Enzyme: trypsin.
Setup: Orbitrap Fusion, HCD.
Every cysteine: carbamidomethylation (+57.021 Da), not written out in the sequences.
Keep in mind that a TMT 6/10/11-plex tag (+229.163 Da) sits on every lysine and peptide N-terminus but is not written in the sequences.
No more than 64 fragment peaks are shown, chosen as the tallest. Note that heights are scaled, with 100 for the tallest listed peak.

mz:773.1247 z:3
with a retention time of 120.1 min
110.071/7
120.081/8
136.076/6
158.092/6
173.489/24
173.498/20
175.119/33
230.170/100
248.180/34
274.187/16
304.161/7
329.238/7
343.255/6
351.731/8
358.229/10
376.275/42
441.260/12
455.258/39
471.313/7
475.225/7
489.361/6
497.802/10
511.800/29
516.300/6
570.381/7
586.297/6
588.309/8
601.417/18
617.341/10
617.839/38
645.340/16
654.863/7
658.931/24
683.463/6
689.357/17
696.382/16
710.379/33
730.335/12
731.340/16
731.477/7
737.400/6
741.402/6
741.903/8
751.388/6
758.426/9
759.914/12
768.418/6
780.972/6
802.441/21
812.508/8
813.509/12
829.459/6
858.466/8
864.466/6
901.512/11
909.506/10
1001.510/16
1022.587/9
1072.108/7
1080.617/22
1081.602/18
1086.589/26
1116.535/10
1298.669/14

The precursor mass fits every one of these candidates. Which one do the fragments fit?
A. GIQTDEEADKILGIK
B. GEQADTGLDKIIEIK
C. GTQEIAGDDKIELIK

Select C (GTQEIAGDDKIELIK).

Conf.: near certain
Identified fragments: {"230.170": "intact tag", "376.275": "y1+", "489.361": "y2+", "516.300": "b3+", "601.417": "y6++", "617.341": "a4+", "645.340": "b4+", "658.931": "y7++", "737.400": "b10++", "741.402": "b5-NH3+", "758.426": "b5+", "829.459": "b6+", "858.466": "b12++", "1001.510": "b8+", "1116.535": "b9+"}